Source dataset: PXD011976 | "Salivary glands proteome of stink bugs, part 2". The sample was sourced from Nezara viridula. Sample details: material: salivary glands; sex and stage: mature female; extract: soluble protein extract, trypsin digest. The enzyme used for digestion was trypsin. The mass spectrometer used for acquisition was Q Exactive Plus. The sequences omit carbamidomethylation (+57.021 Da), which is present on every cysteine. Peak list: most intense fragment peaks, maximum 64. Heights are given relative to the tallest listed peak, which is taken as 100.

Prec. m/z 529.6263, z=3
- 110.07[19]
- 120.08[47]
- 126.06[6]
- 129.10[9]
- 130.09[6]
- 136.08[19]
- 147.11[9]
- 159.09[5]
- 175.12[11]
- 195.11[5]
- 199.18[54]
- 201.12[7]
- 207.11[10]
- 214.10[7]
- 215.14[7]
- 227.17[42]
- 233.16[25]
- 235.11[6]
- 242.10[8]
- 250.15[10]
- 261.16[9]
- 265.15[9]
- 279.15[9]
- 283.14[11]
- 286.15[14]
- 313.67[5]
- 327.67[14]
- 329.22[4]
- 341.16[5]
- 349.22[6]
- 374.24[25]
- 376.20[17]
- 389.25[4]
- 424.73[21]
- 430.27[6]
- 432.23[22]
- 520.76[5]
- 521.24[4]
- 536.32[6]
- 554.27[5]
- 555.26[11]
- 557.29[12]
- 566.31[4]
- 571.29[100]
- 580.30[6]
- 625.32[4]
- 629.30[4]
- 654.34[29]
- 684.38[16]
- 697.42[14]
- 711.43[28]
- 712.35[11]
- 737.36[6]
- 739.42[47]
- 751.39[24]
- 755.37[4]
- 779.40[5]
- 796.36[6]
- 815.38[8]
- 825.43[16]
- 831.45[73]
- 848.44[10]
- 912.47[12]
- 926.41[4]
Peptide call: RFQPPLPPPPPMGR (confidence 99%)
Elemental formula: C74H115N21O16S; Backbone bonds with an ion: 8 of 13; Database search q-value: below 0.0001; Protein match: RNA-binding protein lark (NEZAVI_LOCUS15003, A0A9P0MWU7); Protein positions: 259-272; Protein's organism: Nezara viridula; Neutral mass: 1585.857 Da
Labelled peaks: imm(F) (120.08), y1 (175.12), b4^2+ (265.15), y5^2+ (279.15), b5^2+ (313.67), y6^2+ (327.67), y7^2+ (376.20), y8^2+ (424.73), b3 (432.23), y5 (557.29), y6 (654.34), a6 (711.43), b6 (739.42), y7 (751.39), y8 (848.44)